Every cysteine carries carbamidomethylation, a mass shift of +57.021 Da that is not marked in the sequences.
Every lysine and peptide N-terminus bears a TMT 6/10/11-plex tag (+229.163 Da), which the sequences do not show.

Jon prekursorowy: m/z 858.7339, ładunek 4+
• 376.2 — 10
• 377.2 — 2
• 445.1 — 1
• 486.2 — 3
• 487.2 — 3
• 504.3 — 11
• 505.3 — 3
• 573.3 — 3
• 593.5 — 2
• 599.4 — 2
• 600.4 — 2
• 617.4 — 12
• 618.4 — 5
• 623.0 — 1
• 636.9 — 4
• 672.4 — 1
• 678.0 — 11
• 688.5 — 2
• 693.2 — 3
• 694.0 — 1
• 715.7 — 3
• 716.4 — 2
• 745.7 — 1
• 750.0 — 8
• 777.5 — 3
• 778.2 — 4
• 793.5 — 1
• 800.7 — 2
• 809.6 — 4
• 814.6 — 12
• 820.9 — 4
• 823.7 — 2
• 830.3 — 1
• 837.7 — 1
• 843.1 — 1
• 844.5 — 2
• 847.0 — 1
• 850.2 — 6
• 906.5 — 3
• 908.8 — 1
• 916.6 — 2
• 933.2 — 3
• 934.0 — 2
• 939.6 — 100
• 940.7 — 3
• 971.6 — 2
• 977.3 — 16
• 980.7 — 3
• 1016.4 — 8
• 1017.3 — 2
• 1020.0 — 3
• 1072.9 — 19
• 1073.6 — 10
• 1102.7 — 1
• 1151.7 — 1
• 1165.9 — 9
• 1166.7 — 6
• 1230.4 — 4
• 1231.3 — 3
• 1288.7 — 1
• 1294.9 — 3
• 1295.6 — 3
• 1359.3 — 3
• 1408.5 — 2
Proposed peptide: YKPVVLTDDQVDQALWEEQVLQK
Conf.: 99%
PTMs: only the fixed ones | Calculated monoisotopic mass: 3430.8957 Da | Mass error: +3.2 ppm | Share of listed intensity explained: 29% | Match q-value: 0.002 | Order taken from the database: Y1-Q10, V11-D12
Assignments:
b15(2+) 1072.9
y3 617.4
y2 504.3
y1 376.2
b16(2+) 1165.9
b14(2+) 1016.4
y3 iso1 618.4
b17(2+) 1230.4
b10(2+) 809.6
b18(2+) 1294.9
y2 iso1 505.3
b13(2+) 980.7
y2-H2O 486.2
b12(2+) 916.6
y3-H2O 599.4
y4 716.4
y1 iso1 377.2

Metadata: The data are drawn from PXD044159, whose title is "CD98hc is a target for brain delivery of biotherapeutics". Species: Homo sapiens. The study engineers an Fc-based transport vehicle binding CD98hc (SLC3A2) to carry antibodies across the blood-brain barrier, and characterises its kinetics and biodistribution in knock-in mice and cynomolgus monkeys. These runs are TMT-multiplexed proteomics of isolated brain vessels (capillaries), likely used to profile membrane transporter targets such as CD98hc at the blood-brain barrier. The runs are two TMT sets, each split into 8 high-pH fractions. The enzyme used for digestion was trypsin. Recorded with CID fragmentation (instrument: Orbitrap Fusion). Fragment masses are of low resolution, good to about 0.5 m/z.